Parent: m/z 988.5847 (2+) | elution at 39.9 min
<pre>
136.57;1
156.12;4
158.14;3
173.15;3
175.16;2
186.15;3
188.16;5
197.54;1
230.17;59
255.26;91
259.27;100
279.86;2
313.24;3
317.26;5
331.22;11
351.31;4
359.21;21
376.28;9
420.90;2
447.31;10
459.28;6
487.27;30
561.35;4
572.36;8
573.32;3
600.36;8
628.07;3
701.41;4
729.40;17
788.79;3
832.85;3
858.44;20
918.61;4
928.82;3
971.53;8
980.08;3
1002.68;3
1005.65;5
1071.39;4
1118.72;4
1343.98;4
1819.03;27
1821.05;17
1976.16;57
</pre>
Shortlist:
* [TMT6plex]-EQIEELSK[TMT6plex]NAK[TMT6plex] (0.99)
PTMs: a TMT 6/10/11-plex tag on the N-terminus, a TMT 6/10/11-plex tag on K8 and a TMT 6/10/11-plex tag on K11; Monoisotopic mass: 1975.1558 Da; Mass error: -0.5 ppm; Bonds covered: 10 of 10; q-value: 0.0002; Measured neutral mass: 1975.155 Da; Stretches of unproven order: none
Peaks accounted for:
* 230.17 = whole tag
* 331.22 = a(1)+
* 359.21 = b(1)+
* 376.28 = y(1)+
* 447.31 = y(2)+
* 459.28 = a(2)+
* 487.27 = b(2)+
* 561.35 = y(3)+
* 572.36 = a(3)+
* 600.36 = b(3)+
* 729.40 = b(4)+
* 858.44 = b(5)+
* 918.61 = y(4)+
* 971.53 = b(6)+
* 980.08 = precursor-NH3++
* 1005.65 = y(5)+
* 1118.72 = y(6)+
* 1976.16 = precursor+

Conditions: Source species: Lathyrus oleraceus subsp. oleraceus. The sample: material: seed protein isolate. For digestion, trypsin was used. Note that the instrument was Q Exactive.